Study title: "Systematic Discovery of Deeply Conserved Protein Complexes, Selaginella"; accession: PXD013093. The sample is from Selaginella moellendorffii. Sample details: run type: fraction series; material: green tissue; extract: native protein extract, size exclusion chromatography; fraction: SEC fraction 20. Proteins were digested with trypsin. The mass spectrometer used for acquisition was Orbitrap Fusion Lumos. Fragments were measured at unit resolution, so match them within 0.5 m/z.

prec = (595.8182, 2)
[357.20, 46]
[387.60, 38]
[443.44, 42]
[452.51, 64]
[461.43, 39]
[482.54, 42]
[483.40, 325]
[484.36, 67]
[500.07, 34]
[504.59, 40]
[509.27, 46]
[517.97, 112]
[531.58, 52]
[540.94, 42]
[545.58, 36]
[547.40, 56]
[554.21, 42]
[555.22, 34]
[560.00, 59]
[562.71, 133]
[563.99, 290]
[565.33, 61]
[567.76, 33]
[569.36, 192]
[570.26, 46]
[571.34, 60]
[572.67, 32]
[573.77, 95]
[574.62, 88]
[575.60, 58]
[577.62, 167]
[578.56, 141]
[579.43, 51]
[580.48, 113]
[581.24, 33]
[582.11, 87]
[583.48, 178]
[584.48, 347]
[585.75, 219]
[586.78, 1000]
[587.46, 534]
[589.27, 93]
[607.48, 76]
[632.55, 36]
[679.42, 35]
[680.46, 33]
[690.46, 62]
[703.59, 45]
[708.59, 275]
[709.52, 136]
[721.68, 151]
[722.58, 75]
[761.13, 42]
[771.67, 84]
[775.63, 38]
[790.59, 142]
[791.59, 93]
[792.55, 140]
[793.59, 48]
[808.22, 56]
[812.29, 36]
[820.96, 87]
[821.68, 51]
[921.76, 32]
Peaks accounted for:
483.40  y5
584.48  y6
792.55  y8
517.97  y10²⁺
607.48  b6
708.59  b7
703.59  y7-H2O
690.46  b7-H2O
586.78  prec-H2O²⁺
484.36  y5 iso1
709.52  b7 iso1
793.59  y8 iso1
Sequence: GVLEAHTPPGGR - confident, 99%
Calculated monoisotopic mass: 1189.6204 Da
Mass error: +1.2 ppm
Matched intensity: 37%
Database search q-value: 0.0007
Precursor neutral mass: 1189.622 Da
Order not fixed by the main ion series: G1-V2, L3-E4, A5-H6, P8-R12